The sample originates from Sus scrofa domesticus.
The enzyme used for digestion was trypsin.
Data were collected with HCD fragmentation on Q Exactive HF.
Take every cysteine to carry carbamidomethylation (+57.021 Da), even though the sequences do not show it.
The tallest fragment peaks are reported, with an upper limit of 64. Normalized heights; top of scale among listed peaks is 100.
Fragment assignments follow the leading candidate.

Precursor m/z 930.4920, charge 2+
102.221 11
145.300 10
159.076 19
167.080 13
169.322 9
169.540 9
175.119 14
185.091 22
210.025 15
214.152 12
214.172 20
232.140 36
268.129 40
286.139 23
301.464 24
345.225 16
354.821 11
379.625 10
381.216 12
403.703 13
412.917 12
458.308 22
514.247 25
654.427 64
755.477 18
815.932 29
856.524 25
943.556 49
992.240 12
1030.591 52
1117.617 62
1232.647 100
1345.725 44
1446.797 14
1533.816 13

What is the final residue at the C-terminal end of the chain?
Arginine, R.

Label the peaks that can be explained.
ion	m/z
y12	1232.647
y6	654.427
y11	1117.617
y10	1030.591
y9	943.556
y13	1345.725
internal-PST-H2O	268.129
y2	232.140
y16^2	815.932
internal-PSTLD	514.247
y8	856.524
internal-PST	286.139
y4	458.308
internal-PS	185.091
b2	159.076
y7	755.477
y3	345.225
y1	175.119
y15	1533.816
internal-PS-H2O	167.080

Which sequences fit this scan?
SAAPSTLDSSSTTPVLLGR (almost certain, 99%)